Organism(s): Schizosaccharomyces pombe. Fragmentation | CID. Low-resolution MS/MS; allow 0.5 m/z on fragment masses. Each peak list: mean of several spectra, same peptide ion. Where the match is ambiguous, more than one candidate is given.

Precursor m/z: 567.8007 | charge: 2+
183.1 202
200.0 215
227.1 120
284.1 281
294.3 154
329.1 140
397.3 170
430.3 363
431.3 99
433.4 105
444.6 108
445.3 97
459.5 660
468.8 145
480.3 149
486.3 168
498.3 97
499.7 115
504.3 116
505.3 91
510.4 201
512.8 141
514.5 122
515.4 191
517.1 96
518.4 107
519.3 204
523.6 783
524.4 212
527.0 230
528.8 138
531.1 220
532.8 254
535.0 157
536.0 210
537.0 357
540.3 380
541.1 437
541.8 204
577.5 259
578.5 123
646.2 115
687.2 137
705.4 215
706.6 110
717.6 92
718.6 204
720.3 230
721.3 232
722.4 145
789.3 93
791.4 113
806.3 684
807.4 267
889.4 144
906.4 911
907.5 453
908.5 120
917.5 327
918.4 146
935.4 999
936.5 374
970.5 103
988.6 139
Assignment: AQETKPWFK
Confidence: firm, 99%
Lower-ranked matches: none
Modified residues: none
Formula: C54H79N13O14
Monoisotopic mass: 1133.5869 Da
Intensity explained: 31%
Source protein: Ribulose-phosphate 3-epimerase (SPAC31G5.05c, O14105)
Protein positions: 220-228
Protein's organism: Schizosaccharomyces pombe
Stretches of unproven order: A1-Q2, K5-P6
Ion assignments: 183.1 = b_2-17 | 200.0 = b_2 | 294.3 = y_2 | 329.1 = b_3 | 430.3 = b_4 | 431.3 = b_4 iso1 | 480.3 = y_3 | 540.3 = b_5-18 | 705.4 = y_5 | 706.6 = y_5 iso1 | 806.3 = y_6 | 807.4 = y_6 iso1 | 935.4 = y_7 | 936.5 = y_7 iso1 | 970.5 = b_8-18 | 988.6 = b_8